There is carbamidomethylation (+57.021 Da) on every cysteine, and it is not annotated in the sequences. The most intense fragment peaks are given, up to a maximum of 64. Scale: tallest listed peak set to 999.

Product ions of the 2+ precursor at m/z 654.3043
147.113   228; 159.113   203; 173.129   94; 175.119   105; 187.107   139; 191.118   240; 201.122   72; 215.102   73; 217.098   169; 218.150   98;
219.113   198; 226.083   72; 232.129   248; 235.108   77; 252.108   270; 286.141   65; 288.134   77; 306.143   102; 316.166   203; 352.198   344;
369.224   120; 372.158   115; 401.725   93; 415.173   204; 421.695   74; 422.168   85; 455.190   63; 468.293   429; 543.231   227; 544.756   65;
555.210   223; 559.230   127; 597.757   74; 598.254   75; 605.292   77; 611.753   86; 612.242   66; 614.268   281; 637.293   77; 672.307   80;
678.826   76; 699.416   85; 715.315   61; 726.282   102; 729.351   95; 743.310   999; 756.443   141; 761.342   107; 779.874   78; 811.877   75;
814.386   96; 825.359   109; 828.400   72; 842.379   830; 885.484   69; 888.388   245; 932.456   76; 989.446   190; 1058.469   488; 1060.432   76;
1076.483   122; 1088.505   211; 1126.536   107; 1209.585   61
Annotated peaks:
| m/z | ion |
|---|---|
| 743.310 | b6+ |
| 842.379 | b7+ |
| 1058.469 | b9-H2O+ |
| 614.268 | b5+ |
| 252.108 | b2+ |
| 232.129 | y2+ |
| 543.231 | b4+ |
| 415.173 | b3+ |
| 159.113 | int(SV-CO) |
| 989.446 | b8+ |
| 217.098 | int(FS-H2O) |
| 187.107 | int(SV) |
| 1076.483 | b9+ |
| 372.158 | b6++ |
| 825.359 | b7-NH3+ |
| 726.282 | b6-NH3+ |
| 814.386 | a7+ |
| 235.108 | int(FS) |
| 421.695 | b7++ |
| 215.102 | y2-NH3+ |
| 715.315 | a6+ |
Top hit: NHYQAEVFSVN
Reliability: almost certain, 99%
Alternatives: n/a
Modified residues: none
Molecular formula: C58H82N16O19
Calculated mass: 1306.5942 Da
Mass error: -0.1 ppm
Intensity explained: 49%
Bond coverage: 8 of 10
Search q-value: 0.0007
Peptide ends: one end was not made by the enzyme

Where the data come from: Derived from Mus musculus. Sample conditions: genotype: wild type; material: platelet releasate; treatment: thrombin 0.5 U/ml; time: 5 min; sex: male. Proteins were digested with trypsin. Acquired on Q Exactive HF with HCD.